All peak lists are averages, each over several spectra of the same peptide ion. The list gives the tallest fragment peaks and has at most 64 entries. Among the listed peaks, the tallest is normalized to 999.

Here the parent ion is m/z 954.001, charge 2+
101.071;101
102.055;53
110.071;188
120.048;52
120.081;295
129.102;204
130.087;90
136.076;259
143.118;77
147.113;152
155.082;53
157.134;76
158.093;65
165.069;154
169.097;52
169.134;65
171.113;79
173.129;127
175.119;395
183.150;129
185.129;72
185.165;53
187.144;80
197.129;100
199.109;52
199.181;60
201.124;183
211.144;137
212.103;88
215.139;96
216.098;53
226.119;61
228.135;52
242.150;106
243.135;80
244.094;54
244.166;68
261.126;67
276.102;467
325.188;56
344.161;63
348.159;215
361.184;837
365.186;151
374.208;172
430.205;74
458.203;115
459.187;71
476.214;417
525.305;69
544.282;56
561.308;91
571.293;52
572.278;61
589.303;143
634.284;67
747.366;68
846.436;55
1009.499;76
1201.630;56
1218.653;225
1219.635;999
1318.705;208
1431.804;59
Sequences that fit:
* SLM[Oxidation]QLVPIYVLSAN[Deamidated]GER, confident, 99%
Formula: C84H139N21O27S | Intensity explained: 68%
Annotation:
y_11: 1219.635
y_3: 361.184
internal-M[Oxidation]Q: 276.102
b_4: 476.214
y_1: 175.119
immonium Y: 136.076
b_3: 348.159
y_12: 1318.705
b_2: 201.124
internal-PIY: 374.208
b_5: 589.303
internal-PI: 211.144
internal-PI-CO: 183.150
a_2: 173.129
b_4-H2O: 458.203
internal-QL: 242.150
immonium Q: 101.071
internal-VP: 197.129
a_5: 561.308
y_9: 1009.499
b_4-NH3: 459.187
b_5-CH4SO: 525.305
y_7: 747.366
internal-LM[Oxidation]: 261.126
y_6: 634.284
internal-VP-CO: 169.134
y_1-NH3: 158.093
y_3-NH3: 344.161
b_5-NH3: 572.278
b_13: 1431.804
y_11-H2O: 1201.630
y_8: 846.436
internal-AN[Deamidated]G: 244.094
immonium E: 102.055
b_5-H2O: 571.293

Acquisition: In terms of species, the sample is from Escherichia coli. Fragmentation: HCD.